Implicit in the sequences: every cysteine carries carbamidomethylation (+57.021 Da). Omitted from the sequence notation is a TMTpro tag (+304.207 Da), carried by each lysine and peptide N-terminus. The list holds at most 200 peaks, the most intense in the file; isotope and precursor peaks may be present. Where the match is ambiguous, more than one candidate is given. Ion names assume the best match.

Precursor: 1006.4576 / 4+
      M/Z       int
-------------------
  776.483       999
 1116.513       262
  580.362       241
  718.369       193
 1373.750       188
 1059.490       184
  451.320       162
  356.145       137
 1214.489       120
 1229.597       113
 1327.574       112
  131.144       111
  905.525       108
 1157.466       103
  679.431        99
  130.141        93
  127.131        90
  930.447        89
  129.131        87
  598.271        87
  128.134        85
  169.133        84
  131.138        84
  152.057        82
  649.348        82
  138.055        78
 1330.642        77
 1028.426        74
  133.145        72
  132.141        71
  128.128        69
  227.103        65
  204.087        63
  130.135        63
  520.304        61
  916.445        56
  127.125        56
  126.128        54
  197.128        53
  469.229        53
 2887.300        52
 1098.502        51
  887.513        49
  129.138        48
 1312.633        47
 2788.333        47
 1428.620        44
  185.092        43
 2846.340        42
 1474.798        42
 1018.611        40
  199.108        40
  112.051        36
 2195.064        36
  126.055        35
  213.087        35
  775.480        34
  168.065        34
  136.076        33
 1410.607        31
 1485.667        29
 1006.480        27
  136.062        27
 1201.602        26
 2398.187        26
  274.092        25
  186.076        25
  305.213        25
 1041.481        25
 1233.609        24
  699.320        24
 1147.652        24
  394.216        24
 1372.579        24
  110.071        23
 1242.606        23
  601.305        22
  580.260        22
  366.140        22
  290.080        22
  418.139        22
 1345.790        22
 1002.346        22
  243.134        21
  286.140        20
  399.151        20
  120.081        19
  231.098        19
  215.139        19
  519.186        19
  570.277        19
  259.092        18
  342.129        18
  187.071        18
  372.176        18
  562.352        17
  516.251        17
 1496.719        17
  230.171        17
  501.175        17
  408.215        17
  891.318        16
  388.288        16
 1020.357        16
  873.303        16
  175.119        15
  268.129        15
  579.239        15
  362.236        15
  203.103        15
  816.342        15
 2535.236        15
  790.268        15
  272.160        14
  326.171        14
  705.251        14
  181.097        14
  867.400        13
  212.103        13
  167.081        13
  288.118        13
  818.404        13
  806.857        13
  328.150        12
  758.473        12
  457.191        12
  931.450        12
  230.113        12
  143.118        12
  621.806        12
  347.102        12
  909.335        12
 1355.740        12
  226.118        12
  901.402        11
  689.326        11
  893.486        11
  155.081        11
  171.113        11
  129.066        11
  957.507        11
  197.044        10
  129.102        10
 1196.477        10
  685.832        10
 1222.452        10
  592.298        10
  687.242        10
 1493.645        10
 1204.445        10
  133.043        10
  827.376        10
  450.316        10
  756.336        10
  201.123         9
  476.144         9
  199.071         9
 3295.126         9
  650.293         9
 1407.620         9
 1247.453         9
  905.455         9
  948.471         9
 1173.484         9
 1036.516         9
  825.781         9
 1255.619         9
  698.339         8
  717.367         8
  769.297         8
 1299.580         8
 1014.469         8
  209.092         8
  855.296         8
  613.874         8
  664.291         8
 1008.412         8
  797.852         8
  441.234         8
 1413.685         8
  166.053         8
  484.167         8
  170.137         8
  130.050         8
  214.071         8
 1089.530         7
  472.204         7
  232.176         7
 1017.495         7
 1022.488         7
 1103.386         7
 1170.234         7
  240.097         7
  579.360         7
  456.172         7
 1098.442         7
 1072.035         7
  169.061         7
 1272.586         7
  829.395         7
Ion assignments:
y1 +K	451.320
y2 +E	580.362
y3 +V	679.431
y4 +P	776.483
y5 +E	905.525
y6 +L	1018.611
y7 +E	1147.652
y9 +PE	1373.750
y10 +T	1474.798
b1 +G	362.236
b3 +SA	520.304
b4 +E	649.348
b5 +S(ph)	816.342
b7 +PD	1028.426
b8 +E	1157.466
b9 +G	1214.489
b10 +I	1327.574
b11 +T	1428.620
y2-H2O	562.352
y4-H2O	758.473
y5-H2O	887.513
y9-H2O	1355.740
b5-H3PO4	718.369
b7-H3PO4	930.447
b8-H3PO4	1059.490
b9-H3PO4	1116.513
b9-H2O	1196.477
b10-H3PO4	1229.597
b11-H3PO4	1330.642
b11-H2O	1410.607
a10	1299.580
int GI-CO	143.118
int EG-H2O	169.061
int PV-CO	169.133
int GI	171.113
int TP-H2O	181.097
int PD-CO	185.092
int EG	187.071
int PV	197.128
int TP	199.108
int TT	203.103
int PE-H2O	209.092
int QT-H2O	212.103
int PD	213.087
int IT	215.139
int PE	227.103
int QT	230.113
int TE	231.098
int EL	243.134
int EE	259.092
int GIT	272.160
int SAE	288.118
int EC	290.080
int EPV	326.171
int TPE	328.150
int PDE	342.129
int GEC	347.102
int PEE	356.145
int EEL	372.176
int PDEG	399.151
int CEQ	418.139
int TPEE	457.191
int PEEL	469.229
int EGEC	476.144
int CEQT	519.186
int PEELE	598.271
Imm-C(cam)	133.043
cleaved tag	305.213
tag reporter	126.128
tag reporter	127.125
tag reporter	127.131
tag reporter	128.128
tag reporter	128.134
tag reporter	129.131
tag reporter	129.138
tag reporter	130.135
tag reporter	130.141
tag reporter	131.138
tag reporter	131.144
tag reporter	132.141
tag reporter	133.145
int PV-CO isotope	170.137
b7-H3PO4 isotope	931.450
Interpretation: GSAES(ph)PDEGITTTEGEGECEQTPEELEPVEK
Assignment confidence: secure, 99%
Modifications: phosphorylation on S5; Elemental formula: C151[13C]14H263N36[15N]4O71PS; Share of listed intensity explained: 73%; Cleavages seen: 18 of 30; Protein's organism: Rattus norvegicus; Measured neutral mass: 4021.801 Da; Residues whose order the peaks leave open: S2-A3, P6-D7, T12-Q21, P23-E24

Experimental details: The sample derives from Rattus norvegicus. Conditions of this sample: material: hippocampus; time: young adult (8 weeks old at start); extract: phosphopeptide enrichment; tmt mix: ethanol gavage and water gavage rats; fraction: 10. Protein digestion was performed with trypsin. The mass spectrometer was Q Exactive HF.